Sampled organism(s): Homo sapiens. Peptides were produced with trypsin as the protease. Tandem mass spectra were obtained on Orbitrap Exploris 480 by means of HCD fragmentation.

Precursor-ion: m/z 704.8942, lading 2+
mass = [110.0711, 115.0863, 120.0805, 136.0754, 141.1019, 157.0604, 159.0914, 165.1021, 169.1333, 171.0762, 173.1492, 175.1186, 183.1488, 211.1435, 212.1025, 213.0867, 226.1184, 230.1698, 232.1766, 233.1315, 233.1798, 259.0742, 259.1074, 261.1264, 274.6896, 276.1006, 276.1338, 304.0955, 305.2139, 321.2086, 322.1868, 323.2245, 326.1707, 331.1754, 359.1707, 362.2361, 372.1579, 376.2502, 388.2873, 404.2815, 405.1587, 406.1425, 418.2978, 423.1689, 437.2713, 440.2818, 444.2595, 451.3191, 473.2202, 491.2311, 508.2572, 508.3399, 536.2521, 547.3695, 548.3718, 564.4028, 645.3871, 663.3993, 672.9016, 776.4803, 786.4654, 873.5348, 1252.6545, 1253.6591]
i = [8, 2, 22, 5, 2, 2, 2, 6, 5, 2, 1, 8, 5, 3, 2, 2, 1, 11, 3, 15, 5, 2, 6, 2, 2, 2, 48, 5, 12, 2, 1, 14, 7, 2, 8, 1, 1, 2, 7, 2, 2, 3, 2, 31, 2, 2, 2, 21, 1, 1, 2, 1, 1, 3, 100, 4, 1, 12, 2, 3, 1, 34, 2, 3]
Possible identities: {"FQM[Oxidation]IPLDPK[TMTpro]": "99%"}
Modified residues: oxidation on M3 and a TMTpro tag on K9; Calculated mass: 1407.7757 Da; Precursor error: -1.3 ppm; Explained intensity: 72%; From protein: Thrombospondin-1 (THBS1, P07996); Stretches of unproven order: F1-Q2
Peak labels: {"y_1": 451.32, "y_2": 548.37, "y_3": 663.40, "y_4": 776.48, "y_5": 873.53, "y_5²⁺": 437.27, "b_2": 276.13, "b_3": 423.17, "b_4": 536.25, "y_3-H2O": 645.39, "b_2-NH3": 259.11, "b_3-CH4SO": 359.17, "b_3-H2O": 405.16, "b_3-NH3": 406.14, "a_4": 508.26, "int IP-CO": 183.15, "int IP": 211.14, "int DP": 213.09, "int M[Oxidation]I-CO": 233.13, "int M[Oxidation]I": 261.13, "int QM[Oxidation]": 276.10, "int PLD": 326.17, "imm. F": 120.08, "whole tag": 305.21}